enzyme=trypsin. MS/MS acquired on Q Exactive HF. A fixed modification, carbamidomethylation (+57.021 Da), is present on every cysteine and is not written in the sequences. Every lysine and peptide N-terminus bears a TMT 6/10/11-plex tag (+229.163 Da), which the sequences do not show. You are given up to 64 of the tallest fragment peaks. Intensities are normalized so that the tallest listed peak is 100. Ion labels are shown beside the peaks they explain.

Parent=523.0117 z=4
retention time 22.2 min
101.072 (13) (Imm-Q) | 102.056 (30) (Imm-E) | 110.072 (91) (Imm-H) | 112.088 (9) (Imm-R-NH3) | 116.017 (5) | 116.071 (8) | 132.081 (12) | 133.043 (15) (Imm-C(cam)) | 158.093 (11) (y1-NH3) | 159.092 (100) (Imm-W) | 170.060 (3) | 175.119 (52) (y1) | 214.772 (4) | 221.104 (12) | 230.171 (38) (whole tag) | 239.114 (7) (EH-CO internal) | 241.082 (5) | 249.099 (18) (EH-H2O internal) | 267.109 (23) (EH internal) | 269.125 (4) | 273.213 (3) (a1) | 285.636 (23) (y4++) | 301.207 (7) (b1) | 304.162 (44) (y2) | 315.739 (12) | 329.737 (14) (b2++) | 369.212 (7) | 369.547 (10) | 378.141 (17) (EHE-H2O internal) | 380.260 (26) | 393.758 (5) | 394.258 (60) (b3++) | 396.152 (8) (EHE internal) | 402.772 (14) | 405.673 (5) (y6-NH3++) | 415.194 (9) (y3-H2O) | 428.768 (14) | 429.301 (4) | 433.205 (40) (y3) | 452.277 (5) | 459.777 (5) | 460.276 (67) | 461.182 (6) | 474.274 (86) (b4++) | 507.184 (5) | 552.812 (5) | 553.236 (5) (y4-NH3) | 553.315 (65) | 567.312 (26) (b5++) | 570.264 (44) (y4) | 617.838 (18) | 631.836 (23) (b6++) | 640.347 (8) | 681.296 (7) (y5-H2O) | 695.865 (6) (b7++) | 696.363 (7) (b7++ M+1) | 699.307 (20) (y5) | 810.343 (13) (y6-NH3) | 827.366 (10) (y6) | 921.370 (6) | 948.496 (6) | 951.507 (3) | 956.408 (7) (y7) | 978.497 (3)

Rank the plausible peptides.
AKECWEQEHEER (0.99)

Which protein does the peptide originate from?
Troponin I, slow skeletal muscle (Tnni1, Q9WUZ5), residues 26 to 37.

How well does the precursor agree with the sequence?
Compared with the calculated m/z (523.0098), the error amounts to +3.7 ppm.

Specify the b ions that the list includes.
b1, b2, b3, b4, b5, b6 and b7.